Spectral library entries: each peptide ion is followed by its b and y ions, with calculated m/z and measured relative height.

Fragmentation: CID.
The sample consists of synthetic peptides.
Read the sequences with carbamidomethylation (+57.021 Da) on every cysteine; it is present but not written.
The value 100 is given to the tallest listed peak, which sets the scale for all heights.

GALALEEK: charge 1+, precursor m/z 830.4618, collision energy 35
242.150   11 <b3> / 276.155   26 <y2> / 313.187   46 <b4> / 405.198   50 <y3> / 426.271   40 <b5> / 518.282   100 <y4>
555.314   77 <b6> / 589.319   99 <y5> / 684.356   55 <b7> / 702.403   77 <y6> / 773.440   4 <y7>

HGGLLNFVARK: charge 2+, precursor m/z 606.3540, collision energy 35
195.088   26 <b2> / 252.109   11 <b3> / 296.664   1 <b6 2+> / 303.214   5 <y2> / 365.193   28 <b4> / 367.719   1 <y6 2+>
370.198   2 <b7 2+> / 374.251   10 <y3> / 424.261   3 <y7 2+> / 455.251   5 <b9 2+> / 473.319   17 <y4> / 478.277   28 <b5>
480.803   3 <y8 2+> / 509.314   13 <y9 2+> / 533.301   100 <b10 2+> / 537.825   77 <y10 2+> / 592.320   14 <b6> / 620.388   13 <y5>
734.431   40 <y6> / 739.389   10 <b7> / 838.457   10 <b8> / 847.515   47 <y7> / 909.494   9 <b9> / 960.599   11 <y8>
1017.620   52 <y9> / 1065.595   4 <b10> / 1074.642   43 <y10>

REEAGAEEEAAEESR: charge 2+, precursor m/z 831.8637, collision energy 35
262.151   48 <y2> / 286.151   12 <b2> / 391.194   33 <y3> / 415.194   28 <b3> / 436.691   2 <b8 2+> / 486.231   9 <b4>
501.212   6 <b9 2+> / 520.236   6 <y4> / 536.731   4 <b10 2+> / 543.252   8 <b5> / 572.249   2 <b11 2+> / 591.273   11 <y5>
614.289   18 <b6> / 662.310   82 <y6> / 743.332   64 <b7> / 744.808   19 <b14 2+> / 753.813   1 <y14 2+> / 791.353   52 <y7>
872.374   54 <b8> / 920.396   60 <y8> / 1001.417   75 <b9> / 1049.438   13 <y9> / 1072.454   31 <b10> / 1120.475   12 <y10>
1143.491   31 <b11> / 1177.497   21 <y11> / 1248.534   57 <y12> / 1272.534   65 <b12> / 1377.576   22 <y13> / 1401.576   100 <b13>
1488.609   21 <b14> / 1506.619   28 <y14>

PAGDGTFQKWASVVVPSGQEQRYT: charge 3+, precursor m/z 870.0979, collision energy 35
341.146   3 <b4> / 439.230   2 <y3> / 499.215   3 <b6> / 533.252   17 <y9 2+> / 567.289   3 <y4> / 580.280   2 <b11 2+>
582.786   5 <y10 2+> / 623.796   2 <b12 2+> / 646.283   3 <b7> / 673.330   10 <b13 2+> / 681.854   1 <y12 2+> / 696.331   4 <y5>
722.865   38 <b14 2+> / 725.370   2 <y13 2+> / 760.889   6 <y14 2+> / 772.399   65 <b15 2+> / 774.342   10 <b8> / 820.925   9 <b16 2+>
824.390   5 <y6> / 853.928   4 <y15 2+> / 881.411   5 <y7> / 902.437   4 <b9> / 917.976   1 <y16 2+> / 956.981   3 <b19 2+>
968.443   5 <y8> / 982.005   2 <y17 2+> / 1021.503   3 <b20 2+> / 1055.539   2 <y18 2+> / 1065.496   100 <y9> / 1085.532   3 <b21 2+>
1088.516   3 <b10> / 1134.574   5 <y20 2+> / 1159.553   4 <b11> / 1163.582   2 <b22 2+> / 1164.564   24 <y10> / 1220.598   3 <y22 2+>
1246.585   1 <b12> / 1263.633   7 <y11> / 1345.654   2 <b13> / 1444.722   3 <b14> / 1543.790   7 <b15>